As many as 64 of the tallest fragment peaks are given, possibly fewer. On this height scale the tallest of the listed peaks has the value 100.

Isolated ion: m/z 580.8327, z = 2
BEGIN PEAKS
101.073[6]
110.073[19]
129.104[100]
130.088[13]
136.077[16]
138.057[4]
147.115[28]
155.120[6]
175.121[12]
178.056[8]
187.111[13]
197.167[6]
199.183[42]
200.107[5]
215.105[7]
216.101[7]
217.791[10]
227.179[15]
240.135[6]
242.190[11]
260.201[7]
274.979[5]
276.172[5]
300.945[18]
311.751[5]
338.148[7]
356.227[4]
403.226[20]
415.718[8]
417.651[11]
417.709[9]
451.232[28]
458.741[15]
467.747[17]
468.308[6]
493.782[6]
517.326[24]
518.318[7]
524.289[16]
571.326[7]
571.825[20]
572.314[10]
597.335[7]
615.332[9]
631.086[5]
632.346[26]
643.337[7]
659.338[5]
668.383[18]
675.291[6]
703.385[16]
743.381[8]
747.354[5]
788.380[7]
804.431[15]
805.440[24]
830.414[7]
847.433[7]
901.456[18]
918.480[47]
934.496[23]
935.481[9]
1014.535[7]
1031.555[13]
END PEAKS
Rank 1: IIEHAEHALK [firm]
Molecular formula: C52H85N15O15
Precursor mass error: +13.7 ppm
Share of listed intensity explained: 56%
Bonds covered: 9 of 9
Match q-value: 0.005
Taxon: Carnobacterium maltaromaticum
Neutral mass: 1159.651 Da
Stretches of unproven order: none
Annotation:
| m/z | ion |
|---|---|
| 147.115 | y1+ |
| 260.201 | y2+ |
| 468.308 | y4+ |
| 597.335 | y5+ |
| 668.383 | y6+ |
| 805.440 | y7+ |
| 403.226 | y7++ |
| 934.496 | y8+ |
| 467.747 | y8++ |
| 524.289 | y9++ |
| 227.179 | b2+ |
| 356.227 | b3+ |
| 830.414 | b7+ |
| 415.718 | b7++ |
| 901.456 | b8+ |
| 451.232 | b8++ |
| 1014.535 | b9+ |
| 129.104 | y1-H2O+ |
| 130.088 | y1-NH3+ |
| 242.190 | y2-H2O+ |
| 458.741 | y8-H2O++ |
| 199.183 | a2+ |
| 571.825 | parent-H2O++ |
| 572.314 | parent-NH3++ |
| 338.148 | int(EHA) |
| 110.073 | imm(H) |

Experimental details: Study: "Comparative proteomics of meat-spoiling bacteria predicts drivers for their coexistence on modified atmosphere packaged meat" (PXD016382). Recorded for this sample: material: bacterial cells; medium: meat simulation medium; time: exponential growth phase. Proteolytic enzyme: trypsin. Peptides were fragmented with HCD and the spectra were recorded on Q Exactive HF-X.